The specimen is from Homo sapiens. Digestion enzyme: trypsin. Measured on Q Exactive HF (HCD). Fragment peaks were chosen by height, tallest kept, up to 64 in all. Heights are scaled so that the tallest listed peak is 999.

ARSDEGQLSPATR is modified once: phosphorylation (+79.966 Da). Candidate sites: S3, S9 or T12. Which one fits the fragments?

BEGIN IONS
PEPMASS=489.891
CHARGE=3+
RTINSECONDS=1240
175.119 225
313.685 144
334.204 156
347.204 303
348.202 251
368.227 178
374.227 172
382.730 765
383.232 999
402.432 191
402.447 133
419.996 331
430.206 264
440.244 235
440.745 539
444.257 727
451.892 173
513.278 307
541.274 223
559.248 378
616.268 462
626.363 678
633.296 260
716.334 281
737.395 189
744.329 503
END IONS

Agreement with y3 at 347.204 and y4 at 444.257 is found for S9 but not for T12. Supporting ion data: b5 at 559.248, b6 at 616.268 and b7 at 744.329. Fit: S9, not S3. S9 is the modified position, so the peptide reads ARSDEGQLS(+79.97)PATR.

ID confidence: very strong
Peaks accounted for:
ion	m/z
y1	175.119
y6-H3PO4++	313.685
y3	347.204
b4	430.206
y4	444.257
y5-H3PO4	513.278
b5	559.248
b6	616.268
y6-H3PO4	626.363
a7	716.334
b7	744.329